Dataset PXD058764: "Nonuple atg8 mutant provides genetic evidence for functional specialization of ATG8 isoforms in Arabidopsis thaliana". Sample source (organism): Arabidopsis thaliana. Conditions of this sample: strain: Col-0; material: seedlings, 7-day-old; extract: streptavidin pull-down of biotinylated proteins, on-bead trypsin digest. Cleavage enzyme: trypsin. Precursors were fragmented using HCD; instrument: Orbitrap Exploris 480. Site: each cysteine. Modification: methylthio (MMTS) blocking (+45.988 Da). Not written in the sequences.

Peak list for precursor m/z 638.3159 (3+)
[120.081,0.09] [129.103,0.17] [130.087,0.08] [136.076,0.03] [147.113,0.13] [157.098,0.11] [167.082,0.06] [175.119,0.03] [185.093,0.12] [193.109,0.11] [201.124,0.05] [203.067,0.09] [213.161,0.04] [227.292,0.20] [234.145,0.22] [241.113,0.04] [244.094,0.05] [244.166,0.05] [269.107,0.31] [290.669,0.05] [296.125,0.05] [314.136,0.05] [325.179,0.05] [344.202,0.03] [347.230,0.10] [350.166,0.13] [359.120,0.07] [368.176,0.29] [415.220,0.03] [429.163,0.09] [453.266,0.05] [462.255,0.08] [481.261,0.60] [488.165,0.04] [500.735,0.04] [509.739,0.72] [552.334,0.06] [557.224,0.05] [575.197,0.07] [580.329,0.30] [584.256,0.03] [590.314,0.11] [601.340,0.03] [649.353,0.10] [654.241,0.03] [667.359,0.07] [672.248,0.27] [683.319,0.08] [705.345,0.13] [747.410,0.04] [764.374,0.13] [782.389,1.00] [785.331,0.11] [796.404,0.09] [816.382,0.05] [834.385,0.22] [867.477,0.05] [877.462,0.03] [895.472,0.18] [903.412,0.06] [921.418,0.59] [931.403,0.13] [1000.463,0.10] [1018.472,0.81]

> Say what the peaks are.
147.113 (y1 +K) | 234.145 (y2 +S) | 347.230 (y3 +I) | 462.255 (y4 +D) | 590.314 (y5 +Q) | 705.345 (y6 +D) | 834.385 (y7 +E) | 921.418 (y8 +S) | 1018.472 (y9 +P) | 509.739 (y9^2+) | 269.107 (b2 +HM) | 368.176 (b3 +V) | 481.261 (b4 +L) | 580.329 (b5 +V) | 290.669 (b5^2+) | 667.359 (b6 +S) | 782.389 (b7 +D) | 895.472 (b8 +L) | 129.103 (y1-H2O) | 130.087 (y1-NH3) | 816.382 (y7-H2O) | 903.412 (y8-H2O) | 1000.463 (y9-H2O) | 500.735 (y9-H2O^2+) | 350.166 (b3-H2O) | 649.353 (b6-H2O) | 325.179 (b6-H2O^2+) | 764.374 (b7-H2O) | 877.462 (b8-H2O) | 241.113 (a2) | 453.266 (a4) | 552.334 (a5) | 867.477 (a8) | 157.098 (int(PS-CO)) | 167.082 (int(PS-H2O)) | 185.093 (int(PS)) | 201.124 (int(IS)) | 203.067 (int(SD)) | 213.161 (int(VL)) | 244.094 (int(DQ)) | 296.125 (int(PSE-H2O)) | 314.136 (int(PSE)) | 344.202 (int(MVL)) | 359.120 (int(DQD)) | 415.220 (int(LVSD)) | 429.163 (int(PSED)) | 488.165 (int(EDQD)) | 557.224 (int(PSEDQ)) | 672.248 (int(PSEDQD))

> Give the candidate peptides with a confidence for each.
HMVLVSDLPSEDQDISK
Estimated probability: 99%
Other candidates: none found

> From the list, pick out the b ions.
b2, b3, b4, b5, b6, b7 and b8.